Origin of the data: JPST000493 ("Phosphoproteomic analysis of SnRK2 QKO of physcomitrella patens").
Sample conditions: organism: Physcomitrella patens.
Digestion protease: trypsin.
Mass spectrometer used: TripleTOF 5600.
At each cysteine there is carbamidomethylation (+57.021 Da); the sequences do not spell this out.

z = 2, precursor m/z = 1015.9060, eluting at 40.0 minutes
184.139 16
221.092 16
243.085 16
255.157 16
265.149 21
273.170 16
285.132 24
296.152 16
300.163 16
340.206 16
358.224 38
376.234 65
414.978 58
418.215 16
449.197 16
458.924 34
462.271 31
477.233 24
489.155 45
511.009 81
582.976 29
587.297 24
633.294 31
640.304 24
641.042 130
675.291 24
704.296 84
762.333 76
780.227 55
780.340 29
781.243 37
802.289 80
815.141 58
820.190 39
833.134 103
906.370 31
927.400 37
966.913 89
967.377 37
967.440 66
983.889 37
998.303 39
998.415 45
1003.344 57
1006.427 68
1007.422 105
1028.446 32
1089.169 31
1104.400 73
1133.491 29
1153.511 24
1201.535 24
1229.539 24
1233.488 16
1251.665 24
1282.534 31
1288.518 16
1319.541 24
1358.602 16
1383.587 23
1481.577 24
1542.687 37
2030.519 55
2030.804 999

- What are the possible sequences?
  YGLDTTEFTSNPSES(ph)M(ox)R (0.95) / YGLDTTEFTSNPS(ph)ESM(ox)R (0.05)
Too few site-determining ions to place the modification firmly.

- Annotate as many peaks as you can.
  b(2) at 221.092, b(4) at 449.197, y(3) at 489.155, b(6)-H2O at 633.294, y(6)-H3PO4 at 704.296, b(7)-H2O at 762.333, b(7) at 780.340, y(6) at 802.289, b(8) at 927.400, precursor-H3PO4++ at 966.913, y(8) at 1003.344, y(9)-H3PO4 at 1006.427, b(9) at 1028.446, y(9) at 1104.400, y(10)-H3PO4 at 1153.511, a(11) at 1201.535, b(11) at 1229.539, y(11)-H3PO4 at 1282.534, y(12)-H3PO4 at 1383.587, y(12) at 1481.577, b(14) at 1542.687, precursor at 2030.804

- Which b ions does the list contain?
  b2, b4, b7, b8, b9, b11 and b14.

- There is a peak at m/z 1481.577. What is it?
  You are looking at y(12) at m/z 1481.577, which corresponds to the last 12 residues (TEFTSNPSESMR), charge 1+.

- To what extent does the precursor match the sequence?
  Theory gives m/z 1015.9061; the error is then -0.1 ppm.

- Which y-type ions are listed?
  y3, y6, y8, y9 and y12.